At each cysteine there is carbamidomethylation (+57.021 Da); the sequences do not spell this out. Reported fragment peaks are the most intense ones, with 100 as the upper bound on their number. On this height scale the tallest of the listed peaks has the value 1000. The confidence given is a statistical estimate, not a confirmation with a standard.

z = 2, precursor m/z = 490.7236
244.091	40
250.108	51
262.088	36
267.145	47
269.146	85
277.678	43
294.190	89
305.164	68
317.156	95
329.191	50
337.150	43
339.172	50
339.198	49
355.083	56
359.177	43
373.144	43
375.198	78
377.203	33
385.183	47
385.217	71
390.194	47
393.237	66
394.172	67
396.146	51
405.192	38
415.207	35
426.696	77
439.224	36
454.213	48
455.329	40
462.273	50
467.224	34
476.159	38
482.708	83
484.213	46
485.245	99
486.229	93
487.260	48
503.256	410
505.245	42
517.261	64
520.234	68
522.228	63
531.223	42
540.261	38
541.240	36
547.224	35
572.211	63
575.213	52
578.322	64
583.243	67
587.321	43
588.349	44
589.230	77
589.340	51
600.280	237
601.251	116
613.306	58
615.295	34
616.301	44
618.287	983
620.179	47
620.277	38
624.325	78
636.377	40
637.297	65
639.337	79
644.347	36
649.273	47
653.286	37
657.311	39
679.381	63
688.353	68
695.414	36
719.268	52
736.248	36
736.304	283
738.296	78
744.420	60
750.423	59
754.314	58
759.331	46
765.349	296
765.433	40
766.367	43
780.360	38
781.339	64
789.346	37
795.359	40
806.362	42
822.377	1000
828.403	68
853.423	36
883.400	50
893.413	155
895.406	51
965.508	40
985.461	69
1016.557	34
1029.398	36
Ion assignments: 375.198: y3 +AER; 503.256: y4 +Q; 618.287: y5 +D; 765.349: y6 +F; 822.377: y7 +G; 893.413: y8 +A; 485.245: y4-H2O; 486.229: y4-NH3; 600.280: y5-H2O; 601.251: y5-NH3; 589.230: b6-NH3; 244.091: int(DQ)
Assignment: SAGFDQAER
Confidence: near certain, 99%
Other candidates: none
Elemental formula: C40H61N13O16 | Monoisotopic mass: 979.4359 Da | Error: -3.3 ppm | Share of listed intensity explained: 43% | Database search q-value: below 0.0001 | Protein: Uncharacterized alpha-1,2-galactosyltransferase C8D2.17 (pi048, O13640)

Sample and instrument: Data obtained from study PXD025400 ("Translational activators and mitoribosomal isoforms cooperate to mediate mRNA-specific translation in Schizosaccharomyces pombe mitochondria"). organism=Schizosaccharomyces pombe 927. Sample details: material: mitochondria; extract: anti-cMyc immunoprecipitate. Protease for the digest: trypsin. Spectrometer: timsTOF Pro.